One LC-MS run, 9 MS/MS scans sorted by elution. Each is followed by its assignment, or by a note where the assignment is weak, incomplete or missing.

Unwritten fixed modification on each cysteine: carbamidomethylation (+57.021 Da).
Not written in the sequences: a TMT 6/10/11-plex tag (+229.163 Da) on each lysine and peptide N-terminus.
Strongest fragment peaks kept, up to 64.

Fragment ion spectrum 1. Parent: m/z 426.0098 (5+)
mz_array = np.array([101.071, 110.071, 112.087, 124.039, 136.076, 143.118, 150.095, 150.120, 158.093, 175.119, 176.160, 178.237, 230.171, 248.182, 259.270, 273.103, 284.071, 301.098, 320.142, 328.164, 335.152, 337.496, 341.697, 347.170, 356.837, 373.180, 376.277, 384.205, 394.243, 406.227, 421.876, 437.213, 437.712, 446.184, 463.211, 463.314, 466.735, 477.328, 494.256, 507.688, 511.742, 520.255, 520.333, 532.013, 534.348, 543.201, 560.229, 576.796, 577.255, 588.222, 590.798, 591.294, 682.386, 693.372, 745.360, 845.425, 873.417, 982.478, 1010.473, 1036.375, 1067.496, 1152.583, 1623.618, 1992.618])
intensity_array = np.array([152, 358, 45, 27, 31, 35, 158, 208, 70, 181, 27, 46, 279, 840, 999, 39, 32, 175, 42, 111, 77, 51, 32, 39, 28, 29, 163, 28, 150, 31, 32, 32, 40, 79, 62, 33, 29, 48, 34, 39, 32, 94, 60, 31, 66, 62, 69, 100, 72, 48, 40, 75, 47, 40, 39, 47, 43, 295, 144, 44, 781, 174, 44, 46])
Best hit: M[Oxidation]H[Oxidation]NTQHGLQQLNQCR
P(correct): 70%
Precursor neutral mass: 2125.013 Da
Peak annotations:
175.12 y1+
335.15 y2+
463.21 y3+
577.26 y4+
745.36 b4+
373.18 b4++
873.42 b5+
437.21 b5++
1010.47 b6+
337.50 b6+++
1067.50 b7+
590.80 b8++
158.09 y1-NH3+
446.18 y3-NH3+
560.23 y4-NH3+
845.43 a5+
982.48 a6+
101.07 imm. Q
110.07 imm. H
112.09 imm. R-NH3
230.17 tag ion

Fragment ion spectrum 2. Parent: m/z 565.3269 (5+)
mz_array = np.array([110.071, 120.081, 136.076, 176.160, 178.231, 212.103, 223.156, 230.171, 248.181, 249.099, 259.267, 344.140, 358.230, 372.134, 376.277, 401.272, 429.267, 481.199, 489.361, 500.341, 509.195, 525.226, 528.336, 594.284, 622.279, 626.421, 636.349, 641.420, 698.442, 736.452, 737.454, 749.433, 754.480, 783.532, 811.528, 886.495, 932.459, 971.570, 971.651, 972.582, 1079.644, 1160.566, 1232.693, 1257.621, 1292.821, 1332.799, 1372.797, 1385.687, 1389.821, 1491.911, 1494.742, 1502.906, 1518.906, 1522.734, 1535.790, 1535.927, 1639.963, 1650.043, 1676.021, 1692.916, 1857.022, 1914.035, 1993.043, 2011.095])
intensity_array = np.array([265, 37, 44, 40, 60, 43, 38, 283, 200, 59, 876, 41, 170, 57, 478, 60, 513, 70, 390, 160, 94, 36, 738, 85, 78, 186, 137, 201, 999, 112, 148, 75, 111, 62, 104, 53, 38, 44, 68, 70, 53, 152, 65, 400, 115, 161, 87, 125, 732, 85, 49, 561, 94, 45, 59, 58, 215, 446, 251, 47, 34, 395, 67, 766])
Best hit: QAVIGLPGGCHLGPRPIDQHIK at M+1
P(correct): 99%
Precursor neutral mass: 2821.598 Da (M+1 peak)
Peak annotations:
376.28 y1+
489.36 y2+
626.42 y3+
754.48 y4+
1079.64 y7+
1332.80 y9+
1389.82 y10+
1502.91 y11+
1639.96 y12+
1857.02 y14+
1914.04 y15+
2011.10 y16+
1232.69 y21++
358.23 b1+
429.27 b2+
528.34 b3+
641.42 b4+
698.44 b5+
811.53 b6+
737.45 y4-NH3+
1372.80 y10-NH3+
401.27 a2+
500.34 a3+
783.53 a6+
212.10 internal PGG
372.13 internal PGGC
509.20 internal PGGCH
622.28 internal PGGCHL
110.07 imm. H
230.17 tag ion

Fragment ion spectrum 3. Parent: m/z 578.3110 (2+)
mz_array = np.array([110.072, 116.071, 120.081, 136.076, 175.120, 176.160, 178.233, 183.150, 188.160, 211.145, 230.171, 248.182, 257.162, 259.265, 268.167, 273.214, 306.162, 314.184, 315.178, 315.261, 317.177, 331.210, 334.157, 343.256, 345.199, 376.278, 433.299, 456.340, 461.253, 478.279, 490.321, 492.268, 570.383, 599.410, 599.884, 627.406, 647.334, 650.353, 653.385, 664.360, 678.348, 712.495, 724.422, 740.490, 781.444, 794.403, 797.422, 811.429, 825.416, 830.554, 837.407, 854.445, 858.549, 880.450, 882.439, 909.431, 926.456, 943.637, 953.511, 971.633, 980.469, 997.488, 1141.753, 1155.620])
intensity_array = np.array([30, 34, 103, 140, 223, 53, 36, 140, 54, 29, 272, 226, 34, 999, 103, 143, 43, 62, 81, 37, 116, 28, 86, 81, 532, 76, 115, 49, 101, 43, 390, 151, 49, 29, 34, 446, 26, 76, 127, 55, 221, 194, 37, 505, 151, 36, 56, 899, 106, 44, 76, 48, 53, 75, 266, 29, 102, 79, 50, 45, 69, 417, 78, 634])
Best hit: N[Deamidated]FWFGVR
P(correct): 99%
Precursor neutral mass: 1154.607 Da
Peak annotations:
175.12 y1+
331.21 y3+
478.28 y4+
664.36 y5+
811.43 y6+
345.20 b1+
492.27 b2+
678.35 b3+
825.42 b4+
882.44 b5+
257.16 y2-NH3+
314.18 y3-NH3+
461.25 y4-NH3+
647.33 y5-NH3+
794.40 y6-NH3+
650.35 a3+
797.42 a4+
854.45 a5+
1155.62 parent+
120.08 imm. F
230.17 tag ion

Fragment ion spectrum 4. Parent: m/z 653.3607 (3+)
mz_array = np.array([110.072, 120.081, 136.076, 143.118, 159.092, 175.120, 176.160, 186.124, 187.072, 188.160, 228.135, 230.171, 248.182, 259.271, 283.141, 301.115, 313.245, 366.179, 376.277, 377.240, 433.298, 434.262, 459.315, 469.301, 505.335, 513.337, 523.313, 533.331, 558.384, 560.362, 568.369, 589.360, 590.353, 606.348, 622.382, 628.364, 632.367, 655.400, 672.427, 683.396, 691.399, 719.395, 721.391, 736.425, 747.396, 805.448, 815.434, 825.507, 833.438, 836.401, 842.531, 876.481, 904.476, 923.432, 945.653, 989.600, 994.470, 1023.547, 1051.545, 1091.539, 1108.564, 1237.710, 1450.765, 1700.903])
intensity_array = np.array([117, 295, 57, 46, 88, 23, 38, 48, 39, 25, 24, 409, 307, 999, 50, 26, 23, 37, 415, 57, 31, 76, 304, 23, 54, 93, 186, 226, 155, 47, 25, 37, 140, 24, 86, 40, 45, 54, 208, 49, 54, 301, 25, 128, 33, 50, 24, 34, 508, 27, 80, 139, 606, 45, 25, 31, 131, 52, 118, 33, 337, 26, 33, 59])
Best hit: FGVGENAFGINVM[Oxidation]K at M+1
P(correct): 99%
Precursor neutral mass: 1957.060 Da (M+1 peak)
Peak annotations:
376.28 y1+
523.31 y2+
622.38 y3+
736.43 y4+
377.24 b1+
434.26 b2+
533.33 b3+
590.35 b4+
719.40 b5+
833.44 b6+
904.48 b7+
1051.55 b8+
1108.56 b9+
459.32 y2-CH4SO+
558.38 y3-CH4SO+
672.43 y4-CH4SO+
842.53 y6-CH4SO+
989.60 y7-CH4SO+
815.43 b6-H2O+
1091.54 b9-NH3+
505.34 a3+
691.40 a5+
805.45 a6+
876.48 a7+
1023.55 a8+
187.07 internal GE
228.14 internal IN
301.12 internal GEN
120.08 imm. F
230.17 tag ion

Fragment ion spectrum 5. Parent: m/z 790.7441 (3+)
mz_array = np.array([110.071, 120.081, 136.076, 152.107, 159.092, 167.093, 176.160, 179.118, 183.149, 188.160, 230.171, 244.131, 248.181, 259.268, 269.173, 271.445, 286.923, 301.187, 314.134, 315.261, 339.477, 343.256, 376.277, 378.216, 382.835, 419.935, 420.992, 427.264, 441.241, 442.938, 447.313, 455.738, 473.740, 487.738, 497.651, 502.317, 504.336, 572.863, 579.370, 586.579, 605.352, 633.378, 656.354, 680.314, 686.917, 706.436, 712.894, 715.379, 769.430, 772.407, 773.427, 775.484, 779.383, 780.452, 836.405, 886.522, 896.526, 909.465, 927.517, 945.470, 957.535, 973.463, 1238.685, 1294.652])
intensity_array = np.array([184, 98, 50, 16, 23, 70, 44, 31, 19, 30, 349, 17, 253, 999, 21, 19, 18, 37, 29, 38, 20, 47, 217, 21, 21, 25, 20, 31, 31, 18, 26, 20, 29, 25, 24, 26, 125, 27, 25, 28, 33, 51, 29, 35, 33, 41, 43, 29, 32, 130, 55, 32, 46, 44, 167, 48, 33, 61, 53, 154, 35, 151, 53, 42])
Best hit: DSM[Oxidation]TVGHIINEFFEQK at M+1
P(correct): 95%
Not ruled out: DSM[Oxidation]TVGHIIN[Deamidated]EFFEQK [5%]
Precursor neutral mass: 2369.210 Da (M+1 peak)
Peak annotations (best match):
376.28 y1+
504.34 y2+
633.38 y3+
780.45 y4+
927.52 y5+
680.31 b4+
779.38 b5+
836.41 b6+
973.46 b7+
715.38 b5-CH4SO+
772.41 b6-CH4SO+
909.47 b7-CH4SO+
945.47 a7+
110.07 imm. H
120.08 imm. F
230.17 tag ion

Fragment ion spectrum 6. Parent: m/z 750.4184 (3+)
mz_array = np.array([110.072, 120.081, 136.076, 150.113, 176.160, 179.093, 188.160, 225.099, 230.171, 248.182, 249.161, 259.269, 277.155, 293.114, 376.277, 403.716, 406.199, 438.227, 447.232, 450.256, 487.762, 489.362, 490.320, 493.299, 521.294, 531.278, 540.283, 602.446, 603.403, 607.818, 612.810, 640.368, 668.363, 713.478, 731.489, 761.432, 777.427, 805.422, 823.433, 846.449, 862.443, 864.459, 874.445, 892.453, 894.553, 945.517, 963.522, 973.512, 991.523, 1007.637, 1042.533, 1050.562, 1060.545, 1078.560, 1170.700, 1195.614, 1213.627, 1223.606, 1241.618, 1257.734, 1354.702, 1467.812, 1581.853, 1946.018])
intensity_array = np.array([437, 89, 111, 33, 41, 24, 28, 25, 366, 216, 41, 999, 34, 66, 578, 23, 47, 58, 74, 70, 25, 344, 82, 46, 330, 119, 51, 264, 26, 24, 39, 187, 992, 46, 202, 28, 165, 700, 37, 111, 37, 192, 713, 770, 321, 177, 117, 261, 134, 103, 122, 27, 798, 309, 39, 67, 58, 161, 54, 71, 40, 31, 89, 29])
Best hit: GYAFHSVSYLYELIK at M+1
P(correct): 99%
Precursor neutral mass: 2248.233 Da (M+1 peak)
Peak annotations:
376.28 y1+
489.36 y2+
602.45 y3+
731.49 y4+
894.55 y5+
1007.64 y6+
1170.70 y7+
1257.73 y8+
450.26 b2+
521.29 b3+
668.36 b4+
805.42 b5+
892.45 b6+
991.52 b7+
1078.56 b8+
1241.62 b9+
1354.70 b10+
713.48 y4-H2O+
874.45 b6-H2O+
973.51 b7-H2O+
1060.55 b8-H2O+
1223.61 b9-H2O+
493.30 a3+
640.37 a4+
777.43 a5+
864.46 a6+
963.52 a7+
1050.56 a8+
1213.63 a9+
225.10 internal HS
249.16 internal YL-CO
277.16 internal YL
293.11 internal YE
406.20 internal LYE
110.07 imm. H
120.08 imm. F
136.08 imm. Y
230.17 tag ion

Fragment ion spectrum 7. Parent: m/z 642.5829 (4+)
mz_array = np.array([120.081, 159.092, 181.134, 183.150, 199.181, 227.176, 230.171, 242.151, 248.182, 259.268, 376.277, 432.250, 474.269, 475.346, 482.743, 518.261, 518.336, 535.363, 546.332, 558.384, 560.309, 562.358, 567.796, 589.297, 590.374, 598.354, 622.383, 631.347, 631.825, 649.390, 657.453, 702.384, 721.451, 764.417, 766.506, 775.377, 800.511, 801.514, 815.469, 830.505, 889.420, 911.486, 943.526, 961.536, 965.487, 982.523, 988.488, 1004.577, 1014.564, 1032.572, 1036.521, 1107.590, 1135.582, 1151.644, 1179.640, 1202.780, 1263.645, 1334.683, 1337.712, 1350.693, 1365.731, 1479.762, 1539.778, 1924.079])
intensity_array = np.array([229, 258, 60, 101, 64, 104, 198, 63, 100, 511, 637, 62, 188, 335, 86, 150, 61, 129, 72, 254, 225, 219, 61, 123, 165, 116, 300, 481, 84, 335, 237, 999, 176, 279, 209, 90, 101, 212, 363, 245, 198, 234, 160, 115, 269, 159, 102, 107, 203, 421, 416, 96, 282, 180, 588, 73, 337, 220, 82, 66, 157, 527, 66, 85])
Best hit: RPDYISAFWNVVNWDEVAR at M+1
P(correct): 99%
Precursor neutral mass: 2566.302 Da (M+1 peak)
Peak annotations:
474.27 y4+
589.30 y5+
775.38 y6+
889.42 y7+
988.49 y8+
598.35 b3+
961.54 b6+
1032.57 b7+
1179.64 b8+
1365.73 b9+
1479.76 b10+
943.53 b6-H2O+
1014.56 b7-H2O+
1004.58 a7+
1151.64 a8+
120.08 imm. F
159.09 imm. W
230.17 tag ion

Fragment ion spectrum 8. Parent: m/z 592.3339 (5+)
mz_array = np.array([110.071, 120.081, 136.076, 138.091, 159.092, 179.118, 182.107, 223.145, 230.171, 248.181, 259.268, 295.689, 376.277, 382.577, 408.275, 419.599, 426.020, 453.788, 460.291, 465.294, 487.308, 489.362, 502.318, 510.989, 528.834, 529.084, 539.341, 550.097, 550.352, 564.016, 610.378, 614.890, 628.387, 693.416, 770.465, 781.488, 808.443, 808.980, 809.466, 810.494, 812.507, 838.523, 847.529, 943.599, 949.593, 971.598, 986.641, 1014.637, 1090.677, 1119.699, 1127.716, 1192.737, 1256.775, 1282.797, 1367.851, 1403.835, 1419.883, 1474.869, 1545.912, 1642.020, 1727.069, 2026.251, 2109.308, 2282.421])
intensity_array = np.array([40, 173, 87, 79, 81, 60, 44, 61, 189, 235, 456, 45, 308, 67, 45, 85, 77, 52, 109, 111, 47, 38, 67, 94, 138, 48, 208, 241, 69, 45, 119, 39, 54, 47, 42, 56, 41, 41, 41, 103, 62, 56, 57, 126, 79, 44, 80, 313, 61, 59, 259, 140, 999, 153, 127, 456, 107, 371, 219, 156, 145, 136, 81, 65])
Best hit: KEINALEFAAALQAGVDM[Oxidation]AYK at M+1
P(correct): 95%
Precursor neutral mass: 2956.633 Da (M+1 peak)
Peak annotations:
376.28 y1+
539.34 y2+
610.38 y3+
943.60 b4+
1014.64 b5+
1127.72 b6+
1256.78 b7+
1403.84 b8+
1474.87 b9+
1545.91 b10+
808.98 b11++
808.44 y5-CH4SO+
693.42 b8-H2O++
986.64 a5+
120.08 imm. F
136.08 imm. Y
230.17 tag ion

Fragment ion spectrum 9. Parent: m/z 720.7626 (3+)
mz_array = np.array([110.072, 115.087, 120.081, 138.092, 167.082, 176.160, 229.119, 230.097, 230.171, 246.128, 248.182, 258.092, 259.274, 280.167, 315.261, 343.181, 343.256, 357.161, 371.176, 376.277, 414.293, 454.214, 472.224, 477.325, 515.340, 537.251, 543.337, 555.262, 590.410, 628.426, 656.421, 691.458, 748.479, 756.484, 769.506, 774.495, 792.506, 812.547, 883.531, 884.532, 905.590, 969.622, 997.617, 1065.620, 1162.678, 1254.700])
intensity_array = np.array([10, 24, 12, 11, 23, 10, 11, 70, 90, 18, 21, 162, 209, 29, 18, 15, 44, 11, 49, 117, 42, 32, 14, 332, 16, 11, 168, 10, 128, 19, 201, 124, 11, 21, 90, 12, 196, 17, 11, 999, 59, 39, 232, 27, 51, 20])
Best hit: LAELLDIPCITTITK at M+1
P(correct): 99%
Precursor neutral mass: 2159.266 Da (M+1 peak)
Peak annotations:
376.28 y1+
477.33 y2+
590.41 y3+
691.46 y4+
792.51 y5+
905.59 y6+
1065.62 y7+
1162.68 y8+
343.26 b1+
414.29 b2+
543.34 b3+
656.42 b4+
769.51 b5+
884.53 b6+
997.62 b7+
1254.70 b9+
774.50 y5-H2O+
315.26 a1+
515.34 a3+
628.43 a4+
969.62 a7+
229.12 internal LD
230.10 internal PC-CO
258.09 internal PC
371.18 internal IPC
472.22 internal PCIT
230.17 tag ion

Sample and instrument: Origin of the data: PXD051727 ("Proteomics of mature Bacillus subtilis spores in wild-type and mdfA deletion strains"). Sample species: Bacillus subtilis PY79. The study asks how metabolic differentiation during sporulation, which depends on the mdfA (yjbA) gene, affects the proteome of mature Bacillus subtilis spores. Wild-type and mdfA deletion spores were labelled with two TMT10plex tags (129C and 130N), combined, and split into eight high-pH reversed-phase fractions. Conditions of this sample: strain: PY79; material: mature spores; extract: high pH reversed-phase peptide fraction; fraction: 7. Proteins were subjected to digestion with trypsin. The measurements were made on Orbitrap Fusion.